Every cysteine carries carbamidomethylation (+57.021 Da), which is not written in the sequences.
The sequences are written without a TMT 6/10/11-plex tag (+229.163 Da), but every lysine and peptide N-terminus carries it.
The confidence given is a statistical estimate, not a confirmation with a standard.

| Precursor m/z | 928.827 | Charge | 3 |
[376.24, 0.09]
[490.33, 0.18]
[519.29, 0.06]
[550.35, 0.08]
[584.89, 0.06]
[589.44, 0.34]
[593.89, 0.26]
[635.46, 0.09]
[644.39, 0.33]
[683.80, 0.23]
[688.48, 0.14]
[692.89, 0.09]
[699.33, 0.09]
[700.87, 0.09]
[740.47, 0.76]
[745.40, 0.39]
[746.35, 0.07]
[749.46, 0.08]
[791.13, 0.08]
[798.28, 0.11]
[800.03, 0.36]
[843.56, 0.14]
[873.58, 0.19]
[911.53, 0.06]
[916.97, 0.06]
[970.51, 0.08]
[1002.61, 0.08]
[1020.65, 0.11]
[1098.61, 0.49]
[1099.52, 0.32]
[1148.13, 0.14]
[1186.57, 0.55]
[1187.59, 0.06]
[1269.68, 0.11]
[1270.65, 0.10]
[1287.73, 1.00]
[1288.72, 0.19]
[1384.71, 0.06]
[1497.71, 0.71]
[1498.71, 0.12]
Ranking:
1) TTSPEPQESPTLPSTEGQVVNK | 0.99
Mods: only the fixed ones
Molecular formula: C114[13C]8H200N28[15N]2O43
Calculated mass: 2783.4595 Da
Explained intensity: 91%
Protein match: Smoothelin (SMTN, P53814)
Observed mass: 2783.459 Da
Residues the ladder does not order: T1-S3, P4-E5, P6-Q7, P10-T11, S14-T15, G17-Q18
Ion assignments:
m/z 1287.73: y10
m/z 740.47: b12-H2O^2+
m/z 1497.71: b12
m/z 1186.57: b9
m/z 1098.61: b19^2+
m/z 745.40: b5
m/z 800.03: y13^2+
m/z 589.44: y3
m/z 644.39: y10^2+
m/z 593.89: b9^2+
m/z 683.80: b11-H2O^2+
m/z 1288.72: y10 M+1
m/z 873.58: y6
m/z 490.33: y2
m/z 688.48: y4
m/z 843.56: y14^2+
m/z 1148.13: b20^2+
m/z 1498.71: b12 M+1
m/z 1020.65: y17^2+
m/z 1269.68: y10-H2O
m/z 798.28: b13^2+
m/z 692.89: b11^2+
m/z 376.24: y1
m/z 700.87: y11^2+
m/z 749.46: b12^2+
m/z 550.35: b8^2+
m/z 791.13: y13-H2O^2+
m/z 1002.61: y7
m/z 970.51: b7
m/z 746.35: b5 M+1
m/z 1384.71: b11
m/z 1187.59: b9 M+1
m/z 519.29: b3

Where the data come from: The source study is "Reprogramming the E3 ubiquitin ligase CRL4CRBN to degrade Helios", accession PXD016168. Sample species: Homo sapiens. Recorded for this sample: run type: fraction series; strain: Jurkat; material: cells; health: T-cell acute lymphoblastic leukemia cell line; time: 4 hours; tmt channels: vehicle (DMSO) x3, ALV1 1 µM, ALV2 1 µM; fraction: 3. Peptides were produced with trypsin as the protease. Instrument: Orbitrap Fusion Lumos (fragmentation by CID). Expect fragment mass errors of up to 0.5 m/z.